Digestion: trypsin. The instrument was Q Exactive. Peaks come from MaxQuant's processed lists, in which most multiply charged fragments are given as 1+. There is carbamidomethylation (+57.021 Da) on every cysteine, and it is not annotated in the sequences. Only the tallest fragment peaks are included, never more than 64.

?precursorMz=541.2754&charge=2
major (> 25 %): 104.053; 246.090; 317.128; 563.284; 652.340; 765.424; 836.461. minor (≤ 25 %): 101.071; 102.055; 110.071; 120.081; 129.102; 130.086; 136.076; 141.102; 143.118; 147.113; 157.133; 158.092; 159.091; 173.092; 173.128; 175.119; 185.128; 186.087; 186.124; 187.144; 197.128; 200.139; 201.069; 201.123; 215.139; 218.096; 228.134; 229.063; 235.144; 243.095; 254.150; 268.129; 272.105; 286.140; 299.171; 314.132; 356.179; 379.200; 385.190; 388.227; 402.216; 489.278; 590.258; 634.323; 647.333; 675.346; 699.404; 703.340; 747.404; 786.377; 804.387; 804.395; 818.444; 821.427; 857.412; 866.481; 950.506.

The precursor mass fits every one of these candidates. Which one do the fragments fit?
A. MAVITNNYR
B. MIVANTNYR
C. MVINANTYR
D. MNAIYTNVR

Option D. The b and y ion matches total 2 for A, 2 for B, 2 for C and 9 for D.

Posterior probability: 99%
Ions assigned:
y1	175.119
y3	388.227
y4	489.278
y5	652.340
y6	765.424
y7	836.461
y8	950.506
b2	246.090
b3	317.128
y1-NH3	158.092
y7-H2O	818.444
b2-NH3	229.063
a2	218.096
internal-AI-CO	157.133
internal-AI	185.128
internal-NA	186.087
internal-NAI	299.171
immonium M	104.053
immonium Y	136.076